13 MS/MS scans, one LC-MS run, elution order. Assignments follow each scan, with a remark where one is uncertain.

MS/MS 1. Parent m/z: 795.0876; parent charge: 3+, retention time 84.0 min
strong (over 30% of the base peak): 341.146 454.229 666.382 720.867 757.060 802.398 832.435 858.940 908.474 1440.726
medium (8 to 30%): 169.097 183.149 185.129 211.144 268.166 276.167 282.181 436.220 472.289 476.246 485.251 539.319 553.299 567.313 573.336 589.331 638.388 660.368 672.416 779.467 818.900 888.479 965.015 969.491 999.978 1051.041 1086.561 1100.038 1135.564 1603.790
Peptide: LPAGDLVLYPSSSLHC[+57.0215]VTPVTR with an M+1 precursor
Match probability: 0.99
PTMs: carbamidomethylation on C16
Source protein: PKHD-type hydroxylase YbiX (ybiX, Q8X7W8)
Peak identities: 276.167: y(2), 472.289: y(4), 573.336: y(5), 832.435: y(7), 969.491: y(8), 485.251: y(8)²⁺, 1440.726: y(13), 720.867: y(13)²⁺, 1603.790: y(14), 802.398: y(14)²⁺, 858.940: y(15)²⁺, 908.474: y(16)²⁺, 965.015: y(17)²⁺, 1051.041: y(19)²⁺, 1086.561: y(20)²⁺, 757.060: y(21)³⁺, 211.144: b(2), 282.181: b(3), 454.229: b(5), 567.313: b(6), 666.382: b(7), 779.467: b(8), 476.246: y(8)-H2O²⁺, 436.220: b(5)-H2O, 183.149: a(2), 539.319: a(6), 638.388: a(7), 169.097: int PA, 341.146: int PAGD, 553.299: int PAGDLV

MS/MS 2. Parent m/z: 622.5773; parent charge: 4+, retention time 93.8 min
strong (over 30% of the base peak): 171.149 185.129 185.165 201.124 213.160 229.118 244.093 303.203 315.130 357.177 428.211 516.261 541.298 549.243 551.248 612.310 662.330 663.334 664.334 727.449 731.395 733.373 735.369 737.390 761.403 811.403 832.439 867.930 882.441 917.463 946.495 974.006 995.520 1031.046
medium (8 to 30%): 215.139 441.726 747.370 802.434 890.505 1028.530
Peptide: none found

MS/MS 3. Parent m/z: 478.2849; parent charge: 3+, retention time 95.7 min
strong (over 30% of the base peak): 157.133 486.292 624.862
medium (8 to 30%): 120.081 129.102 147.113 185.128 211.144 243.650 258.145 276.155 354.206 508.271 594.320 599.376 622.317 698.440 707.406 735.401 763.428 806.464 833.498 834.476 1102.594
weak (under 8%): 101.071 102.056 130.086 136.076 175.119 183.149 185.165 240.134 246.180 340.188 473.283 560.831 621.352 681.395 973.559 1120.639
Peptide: no reliable match

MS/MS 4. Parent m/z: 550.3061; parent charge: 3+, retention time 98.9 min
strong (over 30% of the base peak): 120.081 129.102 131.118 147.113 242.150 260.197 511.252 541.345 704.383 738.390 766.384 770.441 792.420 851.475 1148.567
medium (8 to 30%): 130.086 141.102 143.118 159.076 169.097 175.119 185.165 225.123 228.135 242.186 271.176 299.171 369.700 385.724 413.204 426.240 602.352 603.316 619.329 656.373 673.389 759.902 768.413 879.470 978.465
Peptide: none found

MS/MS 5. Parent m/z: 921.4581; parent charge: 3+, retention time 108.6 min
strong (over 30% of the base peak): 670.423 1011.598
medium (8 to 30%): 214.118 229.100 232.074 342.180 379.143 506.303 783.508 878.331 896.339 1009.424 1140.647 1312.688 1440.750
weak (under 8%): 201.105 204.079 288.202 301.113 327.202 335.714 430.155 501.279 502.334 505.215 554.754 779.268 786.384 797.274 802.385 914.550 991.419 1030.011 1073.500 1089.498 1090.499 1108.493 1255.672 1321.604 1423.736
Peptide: C[+57.0215]AFSDDTVIVNVQGDEPMIPATIIR with an M+1 precursor
Match probability: 0.99
PTMs: carbamidomethylation on C1
Source protein: 3-deoxy-manno-octulosonate cytidylyltransferase (kdsB, Q8XDG6)
Peak identities: 288.202: y(2), 502.334: y(4), 670.423: y(6), 335.714: y(6)²⁺, 783.508: y(7), 914.550: y(8), 1011.598: y(9), 506.303: y(9)²⁺, 1140.647: y(10), 1255.672: y(11), 1312.688: y(12), 1440.750: y(13), 232.074: b(2), 379.143: b(3), 797.274: b(7), 896.339: b(8), 1009.424: b(9), 1108.493: b(10), 1321.604: b(12), 327.202: y(6)-NH3²⁺, 1423.736: y(13)-NH3, 779.268: b(7)-H2O, 878.331: b(8)-H2O, 991.419: b(9)-H2O, 204.079: a(2), 201.105: int PM-CO, 214.118: int VN, 229.100: int PM, 301.113: int QGD, 430.155: int QGDE

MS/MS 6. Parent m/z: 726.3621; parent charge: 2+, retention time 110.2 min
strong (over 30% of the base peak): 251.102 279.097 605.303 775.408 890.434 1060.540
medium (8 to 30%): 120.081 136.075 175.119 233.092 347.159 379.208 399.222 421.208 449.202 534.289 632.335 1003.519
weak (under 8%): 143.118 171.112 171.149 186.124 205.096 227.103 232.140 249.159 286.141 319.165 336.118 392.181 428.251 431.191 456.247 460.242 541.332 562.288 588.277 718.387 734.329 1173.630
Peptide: N[+0.9840]YLGIDGIPEFGR
Match probability: 0.98
PTMs: deamidation on N1
Mass error: +0.3 ppm
Source protein: Aspartate aminotransferase (aspC, P00509)
Peak identities: 175.119: y(1), 232.140: y(2), 379.208: y(3), 605.303: y(5), 718.387: y(6), 775.408: y(7), 890.434: y(8), 1003.519: y(9), 1060.540: y(10), 1173.630: y(11), 279.097: b(2), 392.181: b(3), 449.202: b(4), 562.288: b(5), 734.329: b(7), 588.277: y(5)-NH3, 431.191: b(4)-H2O, 251.102: a(2), 421.208: a(4), 534.289: a(5), 143.118: int LG-CO, 171.112: int LG, 205.096: int FG, 227.103: int PE, 286.141: int GID, 399.222: int LGID, 120.081: immonium F, 136.075: immonium Y

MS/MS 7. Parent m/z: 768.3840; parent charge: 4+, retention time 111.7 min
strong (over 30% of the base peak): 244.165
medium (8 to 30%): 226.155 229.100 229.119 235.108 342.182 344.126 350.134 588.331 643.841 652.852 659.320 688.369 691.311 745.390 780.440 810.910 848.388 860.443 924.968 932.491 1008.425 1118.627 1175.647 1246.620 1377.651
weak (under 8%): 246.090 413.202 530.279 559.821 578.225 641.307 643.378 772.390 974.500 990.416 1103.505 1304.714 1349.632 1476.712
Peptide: SFDPMISETLVEVMNAEGPQLHTNAIPK with an M+2 precursor
Match probability: 0.99
PTMs: none
Source protein: Glutathione reductase (gor, P06715)
Peak identities: 244.165: y(2), 643.378: y(6), 780.440: y(7), 1118.627: y(10), 559.821: y(10)²⁺, 1175.647: y(11), 588.331: y(11)²⁺, 652.852: y(12)²⁺, 688.369: y(13)²⁺, 745.390: y(14)²⁺, 810.910: y(15)²⁺, 860.443: y(16)²⁺, 924.968: y(17)²⁺, 974.500: y(18)²⁺, 235.108: b(2), 350.134: b(3), 578.225: b(5), 691.311: b(6), 1008.425: b(9), 1349.632: b(12), 226.155: y(2)-H2O, 643.841: y(12)-H2O²⁺, 990.416: b(9)-H2O, 1103.505: b(10)-H2O, 229.100: int PM, 229.119: int VE, 246.090: int MN, 342.182: int PMI, 344.126: int DPM

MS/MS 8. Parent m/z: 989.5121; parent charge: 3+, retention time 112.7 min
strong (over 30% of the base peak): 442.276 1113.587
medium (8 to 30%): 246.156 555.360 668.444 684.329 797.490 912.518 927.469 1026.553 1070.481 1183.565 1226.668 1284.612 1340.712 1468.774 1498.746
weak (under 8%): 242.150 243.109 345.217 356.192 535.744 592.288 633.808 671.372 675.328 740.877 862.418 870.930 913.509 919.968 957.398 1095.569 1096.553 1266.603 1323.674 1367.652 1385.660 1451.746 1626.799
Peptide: AGNDAN[+0.9840]RQELLTTLQNLSNDELLPVAR
Match probability: 0.80
Other candidates: AGN[+0.9840]DANRQELLTTLQNLSNDELLPVAR - 0.05
The doubt is over which residue is modified.
Source protein: Phosphoenolpyruvate carboxylase (ppc, Q8X743)
Peak identities for the first candidate: 246.156: y(2), 442.276: y(4), 555.360: y(5), 668.444: y(6), 797.490: y(7), 912.518: y(8), 1026.553: y(9), 1113.587: y(10), 1226.668: y(11), 1340.712: y(12), 1468.774: y(13), 243.109: b(3), 957.398: b(9), 1070.481: b(10), 535.744: b(10)²⁺, 1183.565: b(11), 592.288: b(11)²⁺, 1284.612: b(12), 1385.660: b(13), 1498.746: b(14), 1626.799: b(15), 870.930: b(16)²⁺, 927.469: b(17)²⁺, 1095.569: y(10)-H2O, 1096.553: y(10)-NH3, 1323.674: y(12)-NH3, 1451.746: y(13)-NH3, 1266.603: b(12)-H2O, 633.808: b(12)-H2O²⁺, 1367.652: b(13)-H2O, 684.329: b(13)-H2O²⁺, 740.877: b(14)-H2O²⁺, 862.418: b(16)-NH3²⁺, 242.150: int LQ, 356.192: int LQN

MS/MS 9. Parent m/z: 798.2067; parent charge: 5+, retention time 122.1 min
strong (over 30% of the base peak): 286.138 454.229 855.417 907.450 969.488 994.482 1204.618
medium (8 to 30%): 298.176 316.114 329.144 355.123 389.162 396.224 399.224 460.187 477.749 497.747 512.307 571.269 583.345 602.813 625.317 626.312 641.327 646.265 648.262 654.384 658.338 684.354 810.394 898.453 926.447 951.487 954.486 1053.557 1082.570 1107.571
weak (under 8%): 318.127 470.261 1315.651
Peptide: GDLLLAADEALPAVQSASVDVVWMAEQPLSPGQSYDIK with an M+3 precursor
Match probability: 0.90
PTMs: none
Source protein: Sulfate adenylyltransferase subunit 1 (cysN, Q8X7X7)
Peak identities: 625.317: y(5), 810.394: y(7), 907.450: y(8), 454.229: y(8)²⁺, 994.482: y(9), 497.747: y(9)²⁺, 1107.571: y(10), 1204.618: y(11), 602.813: y(11)²⁺, 286.138: b(3), 399.224: b(4), 512.307: b(5), 583.345: b(6), 654.384: b(7), 898.453: b(9), 969.488: b(10), 1082.570: b(11), 1315.651: y(12)-NH3, 298.176: int PLS, 316.114: int ADE, 318.127: int WM, 329.144: int AEQ, 389.162: int WMA, 396.224: int PAVQ, 460.187: int MAEQ, 648.262: int PGQSYD

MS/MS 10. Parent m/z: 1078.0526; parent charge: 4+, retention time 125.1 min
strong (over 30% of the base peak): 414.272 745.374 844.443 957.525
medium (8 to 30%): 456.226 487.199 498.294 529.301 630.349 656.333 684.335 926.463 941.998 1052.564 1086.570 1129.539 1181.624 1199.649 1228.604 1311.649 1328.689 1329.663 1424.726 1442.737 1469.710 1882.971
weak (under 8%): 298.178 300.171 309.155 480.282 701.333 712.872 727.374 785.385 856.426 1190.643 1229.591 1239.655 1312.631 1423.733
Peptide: WLLDQAEC[+57.0215]IVTLWN[+0.9840]GQPISVTPPNFVELEIVDTDPGLK with an M+1 precursor
Match probability: 0.65
Other candidates: WLLDQAEC[+57.0215]IVTLWNGQPISVTPPNFVELEIVDTDPGLK with an M+2 precursor - 0.20
Either deamidation, or the instrument picked a heavier isotope.
Source protein: Elongation factor P (efp, P0A6N6)
Peak identities for the first candidate: 414.272: y(4), 529.301: y(5), 630.349: y(6), 745.374: y(7), 844.443: y(8), 957.525: y(9), 1086.570: y(10), 1199.649: y(11), 1328.689: y(12), 1882.971: y(17), 941.998: y(17)²⁺, 1190.643: y(22)²⁺, 300.171: b(2), 656.333: b(5), 727.374: b(6), 856.426: b(7), 1129.539: b(9), 1228.604: b(10), 1329.663: b(11), 1442.737: b(12), 1181.624: y(11)-H2O, 1311.649: b(11)-H2O, 1312.631: b(11)-NH3, 1424.726: b(12)-H2O, 298.178: int PIS, 309.155: int PPN, 456.226: int PPNF, 498.294: int PISVT, 684.335: int PPNFVE

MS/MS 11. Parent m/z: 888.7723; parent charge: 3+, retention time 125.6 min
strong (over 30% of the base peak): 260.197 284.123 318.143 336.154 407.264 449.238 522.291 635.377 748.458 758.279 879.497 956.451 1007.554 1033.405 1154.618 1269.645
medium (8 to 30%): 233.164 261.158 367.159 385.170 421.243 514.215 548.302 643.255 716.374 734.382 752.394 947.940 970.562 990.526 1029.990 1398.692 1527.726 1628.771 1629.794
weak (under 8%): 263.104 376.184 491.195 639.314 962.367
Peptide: STFIVGFPGETEEDFQMLLDFLK with an M+1 precursor
Match probability: 0.99
PTMs: none
Source protein: Ribosomal protein uS12 methylthiotransferase RimO (rimO, P0AEI5)
Peak identities: 260.197: y(2), 407.264: y(3), 522.291: y(4), 635.377: y(5), 748.458: y(6), 879.497: y(7), 1007.554: y(8), 1154.618: y(9), 1269.645: y(10), 1398.692: y(11), 1527.726: y(12), 1628.771: y(13), 956.451: y(16)²⁺, 1029.990: y(17)²⁺, 336.154: b(3), 449.238: b(4), 548.302: b(5), 752.394: b(7), 990.526: y(8)-NH3, 947.940: y(16)-NH3²⁺, 318.143: b(3)-H2O, 734.382: b(7)-H2O, 421.243: a(4), 233.164: int FI-CO, 261.158: int FI, 284.123: int PGE, 376.184: int LDF, 385.170: int PGET, 514.215: int PGETE, 643.255: int PGETEE

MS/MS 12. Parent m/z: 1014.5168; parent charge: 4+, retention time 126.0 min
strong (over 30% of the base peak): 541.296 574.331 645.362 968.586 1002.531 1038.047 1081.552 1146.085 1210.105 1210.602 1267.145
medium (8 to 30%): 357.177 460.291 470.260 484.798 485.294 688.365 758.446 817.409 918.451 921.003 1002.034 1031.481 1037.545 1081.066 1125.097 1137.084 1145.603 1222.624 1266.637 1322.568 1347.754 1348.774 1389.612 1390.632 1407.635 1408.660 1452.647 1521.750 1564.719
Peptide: AGVELAFETMVDSGIIEESAYYESLHELPLIANTIAR with an M+3 precursor
Match probability: 0.99
PTMs: none
Source protein: Ketol-acid reductoisomerase (NADP(+)) (ilvC, P58256)
Peak identities: 460.291: y(4), 574.331: y(5), 645.362: y(6), 758.446: y(7), 968.586: y(9), 484.798: y(9)²⁺, 1347.754: y(12), 1002.034: y(17)²⁺, 1037.545: y(18)²⁺, 1081.066: y(19)²⁺, 1145.603: y(20)²⁺, 1210.105: y(21)²⁺, 1266.637: y(22)²⁺, 357.177: b(4), 470.260: b(5), 541.296: b(6), 688.365: b(7), 817.409: b(8), 918.451: b(9), 1407.635: b(14), 1137.084: y(20)-NH3²⁺, 1031.481: b(10)-H2O, 1389.612: b(14)-H2O, 1002.531: y(17)²⁺ iso1, 1038.047: y(18)²⁺ iso1, 1210.602: y(21)²⁺ iso1, 1267.145: y(22)²⁺ iso1

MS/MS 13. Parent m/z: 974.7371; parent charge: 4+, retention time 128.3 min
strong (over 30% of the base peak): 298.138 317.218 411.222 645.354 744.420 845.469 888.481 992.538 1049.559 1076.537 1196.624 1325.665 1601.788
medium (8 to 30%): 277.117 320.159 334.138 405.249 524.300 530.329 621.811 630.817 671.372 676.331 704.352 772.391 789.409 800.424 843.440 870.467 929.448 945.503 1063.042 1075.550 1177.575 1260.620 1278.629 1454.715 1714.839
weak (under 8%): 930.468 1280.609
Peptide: YVGLN[+0.9840]GAIVGMTTFGESAPAELLFEEFGFTVDNVVAK with an M+2 precursor
Match probability: 0.90
PTMs: deamidation on N5
Source protein: Transketolase 1 (tktA, P27302)
Peak identities: 317.218: y(3), 530.329: y(5), 645.354: y(6), 744.420: y(7), 845.469: y(8), 992.538: y(9), 1049.559: y(10), 1196.624: y(11), 1325.665: y(12), 1454.715: y(13), 1601.788: y(14), 1714.839: y(15), 1063.042: y(19)²⁺, 320.159: b(3), 676.331: b(7), 789.409: b(8), 888.481: b(9), 945.503: b(10), 1076.537: b(11), 1177.575: b(12), 1278.629: b(13), 772.391: b(8)-NH3, 870.467: b(9)-H2O, 1260.620: b(13)-H2O, 277.117: int FE, 298.138: int PAE, 334.138: int FGE, 411.222: int PAEL, 671.372: int PAELLF

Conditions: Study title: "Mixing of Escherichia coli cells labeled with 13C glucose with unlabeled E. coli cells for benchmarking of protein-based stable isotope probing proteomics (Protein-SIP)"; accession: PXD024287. Material from Escherichia coli was analysed. Benchmark for protein-based stable isotope probing (Protein-SIP) algorithms. Escherichia coli was grown to near-complete labeling on M9 glucose in which 1% or 10% of the glucose was single-carbon (13C2) or fully labeled (13C1-6) 13C glucose, in triplicate cultures. Labeled cells were then mixed with unlabeled cells at fixed ratios (50% to 99% unlabeled) to test quantification of partial labeling. Recorded for this sample: strain: K-12; material: cell pellet; medium: M9 minimal medium with glucose. Enzyme: trypsin. Instrument = Q Exactive Plus; fragmentation = HCD.